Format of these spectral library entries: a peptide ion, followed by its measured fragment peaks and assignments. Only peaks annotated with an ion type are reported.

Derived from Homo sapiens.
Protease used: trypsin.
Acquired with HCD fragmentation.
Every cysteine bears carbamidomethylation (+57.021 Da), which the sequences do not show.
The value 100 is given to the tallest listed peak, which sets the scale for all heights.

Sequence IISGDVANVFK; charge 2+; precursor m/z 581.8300
199.181	51	a2
227.175	16	b2
260.088	1	int. SGD
285.155	1	int. VAN
294.182	3	y2
314.207	1	b3
359.159	2	int. SGDV
393.251	2	y3
507.292	5	y4
578.331	7	y5
677.396	6	y6
792.423	1	y7
849.444	11	y8
919.460	2	y9-NH3
936.478	100	y9
1049.562	10	y10
Estimated probability: 99%

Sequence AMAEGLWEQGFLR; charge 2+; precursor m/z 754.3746
102.056	2	E immonium
120.081	3	F immonium
159.092	3	W immonium
173.093	3	int. AE-CO
175.090	33	a2
175.119	9	y1
187.071	2	int. EG
201.087	13	int. AE
203.085	36	b2
240.099	3	int. EQ-H2O
258.109	14	int. EQ
274.122	21	b3
288.203	10	y2
375.170	3	a4
403.164	5	b4
435.270	3	y3
460.187	3	b5
492.295	22	y4
545.274	9	a6
555.259	3	b6-H2O
573.270	9	b6
620.349	22	y5
732.367	2	y6-NH3
745.864	5	parent-NH3++
749.395	57	y6
759.349	3	b7
935.474	100	y7
1048.556	20	y8
1105.581	64	y9
1234.625	26	y10
1305.660	26	y11
Estimated probability: 99%